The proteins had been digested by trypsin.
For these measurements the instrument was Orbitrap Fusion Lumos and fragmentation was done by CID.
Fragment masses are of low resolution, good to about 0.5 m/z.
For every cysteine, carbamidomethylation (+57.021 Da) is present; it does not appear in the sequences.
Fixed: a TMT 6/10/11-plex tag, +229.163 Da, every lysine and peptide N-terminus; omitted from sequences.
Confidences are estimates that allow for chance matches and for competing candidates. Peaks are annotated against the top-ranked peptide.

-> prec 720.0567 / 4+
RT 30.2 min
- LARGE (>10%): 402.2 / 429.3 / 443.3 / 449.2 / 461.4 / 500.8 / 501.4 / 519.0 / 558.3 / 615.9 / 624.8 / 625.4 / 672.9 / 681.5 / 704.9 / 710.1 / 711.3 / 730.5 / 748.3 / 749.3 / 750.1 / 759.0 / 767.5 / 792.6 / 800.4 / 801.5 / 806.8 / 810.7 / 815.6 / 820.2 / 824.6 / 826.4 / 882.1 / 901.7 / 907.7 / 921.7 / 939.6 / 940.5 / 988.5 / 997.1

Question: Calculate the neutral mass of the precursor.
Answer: Using (m/z − 1.00728) × 4, the mass is 2876.198 Da.

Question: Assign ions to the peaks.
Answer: 402.2 = b2 | 443.3 = b6^2 | 449.2 = y3 | 500.8 = b7^2 | 519.0 = y6^2 | 558.3 = b8^2 | 615.9 = b9^2 | 672.9 = b10^2 | 681.5 = y9^2 | 710.1 = y10^2 | 730.5 = b11^2 | 748.3 = b5 | 749.3 = b5 13C | 759.0 = b12^2 | 767.5 = y11^2 | 810.7 = b18^3 | 815.6 = b13^2 | 824.6 = y12^2 | 826.4 = y19^3 | 882.1 = y13^2 | 921.7 = b15^2 or y5 | 939.6 = y14^2 | 997.1 = y15^2

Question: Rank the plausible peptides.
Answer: GDACDHDDDNDGIPDDKDNCR [high]

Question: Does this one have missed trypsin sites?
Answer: After K17; 1 in total.

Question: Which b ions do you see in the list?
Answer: b2, b5, b6, b7, b8, b9, b10, b11, b12, b13 and b18.

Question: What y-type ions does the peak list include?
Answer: y3, y6, y9, y10, y11, y12, y13, y14, y15 and y19.

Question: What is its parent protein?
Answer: Thrombospondin-1 (THBS1, P07996), residues 891 to 911.